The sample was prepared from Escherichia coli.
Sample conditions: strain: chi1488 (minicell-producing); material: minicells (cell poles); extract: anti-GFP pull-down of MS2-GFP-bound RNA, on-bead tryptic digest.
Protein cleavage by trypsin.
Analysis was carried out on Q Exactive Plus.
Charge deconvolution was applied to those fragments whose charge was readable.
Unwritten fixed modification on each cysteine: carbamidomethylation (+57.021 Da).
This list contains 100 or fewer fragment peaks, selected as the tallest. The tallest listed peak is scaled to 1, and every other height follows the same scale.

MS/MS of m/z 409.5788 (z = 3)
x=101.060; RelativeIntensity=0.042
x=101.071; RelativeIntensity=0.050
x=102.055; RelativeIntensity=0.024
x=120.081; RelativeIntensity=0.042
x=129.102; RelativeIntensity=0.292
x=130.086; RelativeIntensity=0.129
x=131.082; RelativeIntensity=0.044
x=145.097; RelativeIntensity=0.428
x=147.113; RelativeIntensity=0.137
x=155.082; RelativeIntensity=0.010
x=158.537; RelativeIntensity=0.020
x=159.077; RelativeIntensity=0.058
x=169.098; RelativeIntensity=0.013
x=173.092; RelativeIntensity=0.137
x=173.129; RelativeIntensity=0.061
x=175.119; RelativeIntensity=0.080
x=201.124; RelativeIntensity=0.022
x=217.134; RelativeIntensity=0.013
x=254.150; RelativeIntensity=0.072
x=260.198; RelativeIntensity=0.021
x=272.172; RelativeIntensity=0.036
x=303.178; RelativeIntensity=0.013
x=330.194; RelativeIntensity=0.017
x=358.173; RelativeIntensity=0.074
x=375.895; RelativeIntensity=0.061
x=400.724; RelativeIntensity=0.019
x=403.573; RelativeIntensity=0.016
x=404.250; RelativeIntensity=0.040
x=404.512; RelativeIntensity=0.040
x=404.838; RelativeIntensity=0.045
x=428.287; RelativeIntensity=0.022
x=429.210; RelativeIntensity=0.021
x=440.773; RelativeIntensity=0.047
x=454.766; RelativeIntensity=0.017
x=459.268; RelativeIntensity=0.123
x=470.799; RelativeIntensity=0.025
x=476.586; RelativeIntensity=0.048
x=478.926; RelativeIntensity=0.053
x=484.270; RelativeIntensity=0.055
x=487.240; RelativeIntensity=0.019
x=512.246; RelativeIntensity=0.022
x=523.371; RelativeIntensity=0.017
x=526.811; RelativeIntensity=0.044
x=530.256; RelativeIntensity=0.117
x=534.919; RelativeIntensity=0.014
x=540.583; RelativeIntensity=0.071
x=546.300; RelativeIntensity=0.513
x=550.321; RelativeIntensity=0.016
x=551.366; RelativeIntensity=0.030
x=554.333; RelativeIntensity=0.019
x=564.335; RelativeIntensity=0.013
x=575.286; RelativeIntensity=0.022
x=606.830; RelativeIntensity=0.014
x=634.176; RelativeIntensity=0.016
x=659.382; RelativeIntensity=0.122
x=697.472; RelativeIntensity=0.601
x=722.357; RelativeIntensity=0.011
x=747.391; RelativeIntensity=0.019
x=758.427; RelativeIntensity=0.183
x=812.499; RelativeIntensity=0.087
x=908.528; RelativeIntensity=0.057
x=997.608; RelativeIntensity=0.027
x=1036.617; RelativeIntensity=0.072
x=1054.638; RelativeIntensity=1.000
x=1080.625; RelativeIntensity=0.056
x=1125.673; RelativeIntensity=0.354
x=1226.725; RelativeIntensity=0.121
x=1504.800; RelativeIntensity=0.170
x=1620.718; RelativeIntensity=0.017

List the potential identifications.
TAGGKDLRPALK [confident]

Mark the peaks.
129.102 = y1-H2O, 130.086 = y1-NH3, 145.097 = a2, 147.113 = y1, 155.082 = b2-H2O, 169.098 = int. PA, 173.092 = b2, 260.198 = y2, 358.173 = int. GGKD, 375.895 = y11³⁺, 403.573 = p-H2O³⁺, 428.287 = y4, 470.799 = y8²⁺, 484.270 = b10²⁺, 512.246 = b6-H2O, 530.256 = b6, 554.333 = y11-H2O²⁺, 697.472 = y6, 812.499 = y7, 997.608 = y9, 1054.638 = y10, 1080.625 = b11, 1125.673 = y11, 1226.725 = p